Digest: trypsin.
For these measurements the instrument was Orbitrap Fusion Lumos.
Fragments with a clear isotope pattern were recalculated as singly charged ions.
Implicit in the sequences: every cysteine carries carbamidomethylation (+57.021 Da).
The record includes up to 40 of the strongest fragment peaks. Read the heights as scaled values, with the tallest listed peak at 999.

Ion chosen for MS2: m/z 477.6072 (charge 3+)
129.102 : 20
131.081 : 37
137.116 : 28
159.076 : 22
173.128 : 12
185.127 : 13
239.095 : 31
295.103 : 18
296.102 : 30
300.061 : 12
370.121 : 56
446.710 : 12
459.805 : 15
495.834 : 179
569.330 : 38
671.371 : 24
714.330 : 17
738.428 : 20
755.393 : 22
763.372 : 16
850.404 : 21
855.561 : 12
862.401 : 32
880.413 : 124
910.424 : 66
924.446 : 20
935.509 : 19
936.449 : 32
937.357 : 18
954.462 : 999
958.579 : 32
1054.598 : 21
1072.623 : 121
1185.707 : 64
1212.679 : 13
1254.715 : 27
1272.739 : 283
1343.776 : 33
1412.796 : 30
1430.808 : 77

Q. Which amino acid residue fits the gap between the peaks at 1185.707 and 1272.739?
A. The difference is 87.032, which corresponds to serine (S), residue mass 87.032.

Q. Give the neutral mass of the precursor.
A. The expression (m/z − 1.00728) × 3 evaluates to 1429.800 Da.

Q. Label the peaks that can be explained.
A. y1 at 185.127, y8 at 958.579, y9 at 1072.623, y10 at 1185.707, y11 at 1272.739, y12 at 1343.776, b2 at 159.076, a2 at 131.081, prec at 1430.808

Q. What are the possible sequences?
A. SASLNSK(+8)PSSLR(+10)R(+10) [99%]

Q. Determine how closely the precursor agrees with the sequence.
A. The calculated m/z comes out at 477.6071, for an error of +0.1 ppm.

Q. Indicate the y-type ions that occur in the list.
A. y1, y8, y9, y10, y11 and y12.

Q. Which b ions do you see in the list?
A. b2.

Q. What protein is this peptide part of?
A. Inositol 1,4,5-triphosphate receptor associated 2 (IRAG2, Q12912), residues 361 to 373.